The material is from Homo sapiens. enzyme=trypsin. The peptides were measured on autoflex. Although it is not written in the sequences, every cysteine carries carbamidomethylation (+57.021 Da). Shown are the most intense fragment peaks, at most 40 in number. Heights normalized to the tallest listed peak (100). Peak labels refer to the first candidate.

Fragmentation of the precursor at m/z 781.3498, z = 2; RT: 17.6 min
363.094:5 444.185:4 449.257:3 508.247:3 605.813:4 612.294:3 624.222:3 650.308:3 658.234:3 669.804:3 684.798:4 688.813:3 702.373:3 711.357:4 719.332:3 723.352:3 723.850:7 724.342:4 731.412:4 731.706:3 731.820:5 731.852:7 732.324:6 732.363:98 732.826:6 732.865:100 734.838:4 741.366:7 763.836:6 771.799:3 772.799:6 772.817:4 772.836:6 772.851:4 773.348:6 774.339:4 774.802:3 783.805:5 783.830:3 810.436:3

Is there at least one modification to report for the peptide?
Yes, it carries phosphorylation on S3.

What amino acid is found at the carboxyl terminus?
Lysine, i.e. K.

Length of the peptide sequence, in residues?
Number of residues: 14.

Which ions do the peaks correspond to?
612.294 is y6 | 711.357 is y7 | 810.436 is y8 | 688.813 is y12^2 | 724.342 is y13^2 | 624.222 is b5 | 508.247 is b9-98^2 | 732.363 is parent-98^2 | 772.836 is parent-17^2 | 732.865 is parent-98^2 13C

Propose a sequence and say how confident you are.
{"NAS[Phospho]RDQVVYGSGTK": "confident"}

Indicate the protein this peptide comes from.
Voltage-gated chloride channel TMC4 (TMC4, Q7Z404), residues 107 to 120.